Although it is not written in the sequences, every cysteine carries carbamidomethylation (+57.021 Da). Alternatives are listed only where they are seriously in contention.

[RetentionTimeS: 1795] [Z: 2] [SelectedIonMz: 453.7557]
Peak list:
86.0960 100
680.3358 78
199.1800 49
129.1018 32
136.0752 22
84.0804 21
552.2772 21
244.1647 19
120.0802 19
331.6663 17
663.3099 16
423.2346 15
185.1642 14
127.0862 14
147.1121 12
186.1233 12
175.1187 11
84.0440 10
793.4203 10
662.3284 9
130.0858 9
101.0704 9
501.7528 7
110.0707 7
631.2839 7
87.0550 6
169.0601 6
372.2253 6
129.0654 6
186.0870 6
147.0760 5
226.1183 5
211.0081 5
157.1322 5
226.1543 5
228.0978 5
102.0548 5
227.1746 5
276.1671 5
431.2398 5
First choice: LIQEFTR
Estimated confidence: almost certain
PTMs: none
Precursor error: -0.2 ppm
Explained intensity: 61%
Bonds covered: 6 of 6
Protein: Nucleotidyltransferase MB21D2 (Mb21d2, D3Z742)
Protein positions: 39-45
Organism: Mus musculus
Peak annotations:
86.0960  Imm-L/I
680.3358  y5
199.1800  a2
552.2772  y4
120.0802  Imm-F
331.6663  y5-18^2
663.3099  y5-17
423.2346  y3
175.1187  y1
84.0440  Imm-E-18
793.4203  y6
662.3284  y5-18
101.0704  Imm-Q
102.0548  Imm-E
227.1746  b2
276.1671  y2

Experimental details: Sample species: Mus musculus. Recorded for this sample: material: keratinocytes; genotype: Cre-inducible TurboID-MAP3K1 transgenic. The proteins had been digested by trypsin. Instrument = Orbitrap Eclipse; fragmentation = HCD.